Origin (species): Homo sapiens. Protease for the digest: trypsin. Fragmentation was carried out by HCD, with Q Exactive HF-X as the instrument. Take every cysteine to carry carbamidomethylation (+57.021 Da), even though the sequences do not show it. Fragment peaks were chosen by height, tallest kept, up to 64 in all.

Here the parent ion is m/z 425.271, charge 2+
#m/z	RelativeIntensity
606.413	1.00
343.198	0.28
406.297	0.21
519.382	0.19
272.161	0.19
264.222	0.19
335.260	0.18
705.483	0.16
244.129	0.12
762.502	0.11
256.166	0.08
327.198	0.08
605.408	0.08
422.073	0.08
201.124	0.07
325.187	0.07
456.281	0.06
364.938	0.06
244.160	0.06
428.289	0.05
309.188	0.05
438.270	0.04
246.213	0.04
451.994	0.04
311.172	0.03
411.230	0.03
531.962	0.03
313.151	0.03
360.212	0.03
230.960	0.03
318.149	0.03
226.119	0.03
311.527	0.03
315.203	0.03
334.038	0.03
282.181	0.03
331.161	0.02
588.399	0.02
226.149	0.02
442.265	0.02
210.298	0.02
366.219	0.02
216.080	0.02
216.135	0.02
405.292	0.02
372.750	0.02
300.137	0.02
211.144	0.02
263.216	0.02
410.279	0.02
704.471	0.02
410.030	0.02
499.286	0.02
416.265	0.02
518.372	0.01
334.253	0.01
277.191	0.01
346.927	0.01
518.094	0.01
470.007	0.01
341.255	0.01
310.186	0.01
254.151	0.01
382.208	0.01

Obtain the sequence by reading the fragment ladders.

The precursor at m/z 425.271 with charge 2+ has a neutral mass of 848.527 Da.

Start at 19.018 (water plus a proton) and follow the y series from the C-terminus:
y ion 264.222: +245.204 = a gap (residues unknown)
y ion 335.260: +71.038 = A
y ion 406.297: +71.037 = A
y ion 519.382: +113.085 = L/I
y ion 606.413: +87.031 = S
y ion 705.483: +99.070 = V
y ion 762.502: +57.019 = G
From the final y ion to the whole peptide (MH+): 87.03 = S

Here is the b series, read from the N-terminus and starting from a proton (1.007):
b ion 244.129: +243.122 = perhaps D + K, or R + S (order unknown)
b ion 331.161: +87.032 = S

Together the steps give SGVSLAA{245.204}, with each open stretch written as its mass. L is written for L/I.

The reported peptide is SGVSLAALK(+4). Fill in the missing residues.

LK(+4) accounts for the 245.204 gap (calc. 245.204).
Its calculated mass is 848.527 Da, and the precursor gives 848.527.

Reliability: 0.99
Fragment annotation:
606.41,y6
343.20,SLAA internal
406.30,y4
519.38,y5
272.16,SLA internal
264.22,y2
335.26,y3
705.48,y7
244.13,b3
762.50,y8
256.17,LAA internal
201.12,SL internal
246.21,y2-18
313.15,b4-18
226.12,b3-18
331.16,b4
588.40,y6-18
216.14,a3
372.75,y8-18(2+)
416.27,precursor-18(2+)
254.15,SLA-18 internal